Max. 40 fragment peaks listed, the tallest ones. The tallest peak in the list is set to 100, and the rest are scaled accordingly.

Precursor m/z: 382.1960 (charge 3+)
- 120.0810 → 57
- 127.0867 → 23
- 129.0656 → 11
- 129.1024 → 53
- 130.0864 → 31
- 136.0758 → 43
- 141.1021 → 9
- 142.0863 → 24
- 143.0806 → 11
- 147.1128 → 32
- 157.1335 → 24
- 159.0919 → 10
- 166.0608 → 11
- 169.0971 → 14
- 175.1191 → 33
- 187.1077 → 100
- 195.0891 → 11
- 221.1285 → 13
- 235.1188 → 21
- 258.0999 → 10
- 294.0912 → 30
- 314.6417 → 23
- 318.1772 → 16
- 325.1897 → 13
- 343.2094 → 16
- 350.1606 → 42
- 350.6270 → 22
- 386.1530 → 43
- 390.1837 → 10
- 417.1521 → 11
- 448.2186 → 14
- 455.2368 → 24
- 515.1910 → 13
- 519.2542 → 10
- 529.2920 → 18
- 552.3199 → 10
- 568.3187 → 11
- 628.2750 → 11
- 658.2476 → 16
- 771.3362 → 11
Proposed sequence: DVNTFIHGNK [fairly confident, 90%]
Modifications: none
Monoisotopic mass: 1143.5673 Da
Mass error: -1.0 ppm
Matched intensity: 36%
Bonds covered: 4 of 9
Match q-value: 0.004
From protein: Angiogenin (Ang, P21570)
Residues the ladder does not order: D1-F5, G8-N9
Labelled peaks:
- 120.0810 → 57 Imm-F
- 127.0867 → 23 n/a
- 129.0656 → 11 n/a
- 129.1024 → 53 y1-H2O
- 130.0864 → 31 y1-NH3
- 136.0758 → 43 n/a
- 141.1021 → 9 n/a
- 142.0863 → 24 n/a
- 143.0806 → 11 n/a
- 147.1128 → 32 y1
- 157.1335 → 24 n/a
- 159.0919 → 10 n/a
- 166.0608 → 11 n/a
- 169.0971 → 14 n/a
- 175.1191 → 33 n/a
- 187.1077 → 100 a2
- 195.0891 → 11 n/a
- 221.1285 → 13 n/a
- 235.1188 → 21 n/a
- 258.0999 → 10 n/a
- 294.0912 → 30 n/a
- 314.6417 → 23 n/a
- 318.1772 → 16 y3
- 325.1897 → 13 n/a
- 343.2094 → 16 n/a
- 350.1606 → 42 n/a
- 350.6270 → 22 n/a
- 386.1530 → 43 n/a
- 390.1837 → 10 n/a
- 417.1521 → 11 n/a
- 448.2186 → 14 n/a
- 455.2368 → 24 y4
- 515.1910 → 13 n/a
- 519.2542 → 10 n/a
- 529.2920 → 18 n/a
- 552.3199 → 10 n/a
- 568.3187 → 11 y5
- 628.2750 → 11 n/a
- 658.2476 → 16 n/a
- 771.3362 → 11 n/a

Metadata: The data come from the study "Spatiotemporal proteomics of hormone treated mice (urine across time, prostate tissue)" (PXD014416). The analysed material came from Mus musculus. The sample: material: prostate; treatment: untreated; time: 8 weeks. Enzyme used for proteolysis: trypsin. Spectra were recorded on Q Exactive using HCD fragmentation.